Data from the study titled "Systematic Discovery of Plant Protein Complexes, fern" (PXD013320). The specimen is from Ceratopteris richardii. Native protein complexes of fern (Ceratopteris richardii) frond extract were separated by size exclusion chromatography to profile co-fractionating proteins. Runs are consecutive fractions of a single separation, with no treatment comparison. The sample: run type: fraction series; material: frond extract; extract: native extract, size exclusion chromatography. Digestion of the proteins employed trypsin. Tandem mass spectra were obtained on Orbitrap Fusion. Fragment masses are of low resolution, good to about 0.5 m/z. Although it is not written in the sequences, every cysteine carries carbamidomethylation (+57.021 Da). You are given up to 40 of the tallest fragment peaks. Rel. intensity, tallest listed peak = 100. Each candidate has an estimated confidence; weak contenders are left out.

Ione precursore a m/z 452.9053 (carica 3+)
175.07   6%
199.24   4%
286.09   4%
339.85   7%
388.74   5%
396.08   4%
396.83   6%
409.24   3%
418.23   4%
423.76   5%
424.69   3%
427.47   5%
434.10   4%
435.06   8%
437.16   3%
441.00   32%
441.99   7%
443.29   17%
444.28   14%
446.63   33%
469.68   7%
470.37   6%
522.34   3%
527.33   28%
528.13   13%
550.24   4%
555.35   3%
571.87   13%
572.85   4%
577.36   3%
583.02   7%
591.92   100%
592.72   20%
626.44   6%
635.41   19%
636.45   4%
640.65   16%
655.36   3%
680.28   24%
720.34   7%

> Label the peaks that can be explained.
y9 2+ or b10 2+ (591.92); y8 2+ (527.33); y10 2+ (635.41); y5 2+ (339.85); b3-H2O (286.09); y4 (522.34)

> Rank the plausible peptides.
SSEDFIRPHLR
Confidence: 99%
Next best: none in contention

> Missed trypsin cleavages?
No missed cleavages.

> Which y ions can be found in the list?
y4, y5, y8 and y10.

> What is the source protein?
histidinol-phosphate transaminase (KP509_18G077900, A0A8T2SR90), residues 42 to 52.